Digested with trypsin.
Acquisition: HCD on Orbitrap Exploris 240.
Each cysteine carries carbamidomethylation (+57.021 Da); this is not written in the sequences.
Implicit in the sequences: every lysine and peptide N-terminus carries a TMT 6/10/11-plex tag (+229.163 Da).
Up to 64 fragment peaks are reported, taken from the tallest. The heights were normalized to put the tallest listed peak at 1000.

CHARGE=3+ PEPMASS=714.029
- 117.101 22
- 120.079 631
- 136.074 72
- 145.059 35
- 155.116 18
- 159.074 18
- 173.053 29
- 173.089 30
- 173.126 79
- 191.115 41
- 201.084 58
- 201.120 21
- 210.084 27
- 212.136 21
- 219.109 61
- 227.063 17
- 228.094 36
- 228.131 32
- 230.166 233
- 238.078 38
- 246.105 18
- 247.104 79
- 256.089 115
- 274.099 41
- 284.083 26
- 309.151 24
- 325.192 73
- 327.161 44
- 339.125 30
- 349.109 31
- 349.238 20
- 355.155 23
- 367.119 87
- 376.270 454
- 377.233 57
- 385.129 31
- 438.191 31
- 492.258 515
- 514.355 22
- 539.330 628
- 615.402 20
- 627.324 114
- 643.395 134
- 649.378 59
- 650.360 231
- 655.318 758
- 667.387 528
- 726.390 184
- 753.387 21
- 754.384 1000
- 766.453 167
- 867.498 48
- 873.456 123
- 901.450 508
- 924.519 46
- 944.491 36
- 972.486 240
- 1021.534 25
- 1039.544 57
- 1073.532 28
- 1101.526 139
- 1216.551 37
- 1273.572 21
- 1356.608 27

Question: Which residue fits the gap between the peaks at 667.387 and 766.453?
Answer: Observed difference: 99.066. Matching residue: valine (V). Residue mass: 99.068.

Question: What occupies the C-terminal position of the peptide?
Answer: K (lysine).

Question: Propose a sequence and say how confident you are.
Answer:
1. FDYVFAEN(deam)GTVQYK (99%)

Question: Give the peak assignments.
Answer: 754.384: b4, 655.318: b3, 120.079: F immonium, 539.330: y2, 667.387: y3, 492.258: b2, 901.450: b5, 376.270: y1, 972.486: b6, 230.166: intact tag, 650.360: y3-NH3, 726.390: a4, 766.453: y4, 1101.526: b7, 873.456: a5, 256.089: internal N(deam)GT-H2O, 627.324: a3, 173.126: internal TV-CO, 136.074: Y immonium, 219.109: internal FA, 649.378: y3-H2O, 201.084: internal AE, 1039.544: y7, 377.233: b1, 867.498: y5, 924.519: y6, 274.099: internal N(deam)GT, 191.115: internal FA-CO, 1216.551: b8, 944.491: a6, 145.059: internal N(deam)G-CO, 228.131: internal VQ, 173.089: internal AE-CO, 173.053: internal N(deam)G, 1073.532: a7, 1356.608: b10-H2O, 1021.534: y7-H2O, 1273.572: b9, 201.120: internal TV, 349.238: a1, 159.074: internal GT

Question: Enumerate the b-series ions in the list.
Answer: b1, b2, b3, b4, b5, b6, b7, b8 and b9.

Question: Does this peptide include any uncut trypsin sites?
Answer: No.